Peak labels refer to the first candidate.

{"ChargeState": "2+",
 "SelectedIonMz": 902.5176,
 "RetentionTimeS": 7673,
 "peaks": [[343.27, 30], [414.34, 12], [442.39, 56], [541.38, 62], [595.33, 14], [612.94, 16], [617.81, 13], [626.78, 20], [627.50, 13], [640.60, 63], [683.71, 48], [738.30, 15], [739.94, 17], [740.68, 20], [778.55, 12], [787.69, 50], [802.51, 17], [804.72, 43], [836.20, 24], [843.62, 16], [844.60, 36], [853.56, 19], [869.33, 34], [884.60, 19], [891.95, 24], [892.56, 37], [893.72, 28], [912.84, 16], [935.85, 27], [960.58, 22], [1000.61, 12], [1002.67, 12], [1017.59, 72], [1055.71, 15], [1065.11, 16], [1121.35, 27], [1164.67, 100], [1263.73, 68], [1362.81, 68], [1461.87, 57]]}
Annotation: 1164.67 y13; 1017.59 y12; 1263.73 y14; 1362.81 y15; 640.60 b4; 541.38 b3; 1461.87 y16; 442.39 b2; 787.69 b5; 844.60 b6; 343.27 b1; 960.58 y11; 884.60 b7-NH3; 802.51 y9; 414.34 a2 or y4-H2O; 1002.67 b8; 1000.61 y12-NH3
Best hit: [+229.1629]-LVVVFGGTGAQGGSVAR
Est. probability: 90%
PTMs: a TMT 6/10/11-plex tag on the N-terminus
Molecular formula: C77[13C]4H135N22[15N]O23
Error: +0.0 ppm
Intensity explained: 59%
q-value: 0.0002
Residues the ladder does not order: G7-T8, G9-R17

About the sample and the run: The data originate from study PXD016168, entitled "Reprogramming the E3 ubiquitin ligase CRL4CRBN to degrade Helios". Organism of origin: Homo sapiens. Experimental condition: run type: fraction series; strain: Jurkat; material: cells; health: T-cell acute lymphoblastic leukemia cell line; time: 4 hours; tmt channels: vehicle (DMSO) x3, ALV1 1 µM, ALV2 1 µM; fraction: 18. Protease: trypsin. Instrument = Orbitrap Fusion Lumos; fragmentation = CID. Fragment m/z values are accurate only to about 0.5.